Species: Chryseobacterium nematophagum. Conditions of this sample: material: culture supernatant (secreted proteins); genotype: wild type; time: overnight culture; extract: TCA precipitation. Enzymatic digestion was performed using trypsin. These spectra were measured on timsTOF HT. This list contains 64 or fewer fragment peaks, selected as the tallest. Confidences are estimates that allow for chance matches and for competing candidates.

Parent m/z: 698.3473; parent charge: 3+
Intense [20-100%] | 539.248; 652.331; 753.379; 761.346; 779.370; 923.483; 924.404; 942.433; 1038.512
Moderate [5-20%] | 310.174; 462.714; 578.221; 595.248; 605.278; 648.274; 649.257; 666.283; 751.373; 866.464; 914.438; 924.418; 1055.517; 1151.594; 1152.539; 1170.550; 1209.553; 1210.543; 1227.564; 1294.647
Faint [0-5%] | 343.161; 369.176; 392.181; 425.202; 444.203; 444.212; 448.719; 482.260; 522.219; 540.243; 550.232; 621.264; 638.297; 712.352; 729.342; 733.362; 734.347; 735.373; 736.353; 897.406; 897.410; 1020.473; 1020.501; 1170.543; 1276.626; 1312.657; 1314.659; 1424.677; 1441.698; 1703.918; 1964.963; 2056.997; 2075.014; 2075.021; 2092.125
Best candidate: QDVDHALYIDGITINDYK, 0.99
Explained intensity: 78%
Residues the ladder does not order: D2-V3, D4-H5, Y17-K18
Ions assigned:
- y6, 753.38
- y9, 1038.51
- b8, 942.43
- b7, 779.37
- y8, 923.48
- y4, 539.25
- y5, 652.33
- b11, 1227.56
- b6-NH3, 649.26
- b6, 666.28
- y7, 866.46
- y10, 1151.59
- a8, 914.44
- b11-NH3, 1210.54
- b8-H2O, 924.42
- b6-H2O, 648.27
- b10-H2O, 1152.54
- b11-H2O, 1209.55
- b11-H2O^2, 605.28
- b9, 1055.52
- b5-NH3, 578.22
- y2, 310.17
- b5, 595.25
- a7, 751.37
- b8-H2O^2, 462.71
- y17, 1964.96
- y9-H2O, 1020.50
- y3, 425.20
- b13-H2O^2, 712.35
- y4-NH3, 522.22
- b13-NH3, 1424.68
- internal YID, 392.18
- internal TIND, 444.21
- b13, 1441.70
- b3, 343.16
- y6-H2O, 735.37
- b10, 1170.54
- y11, 1314.66
- y6-NH3, 736.35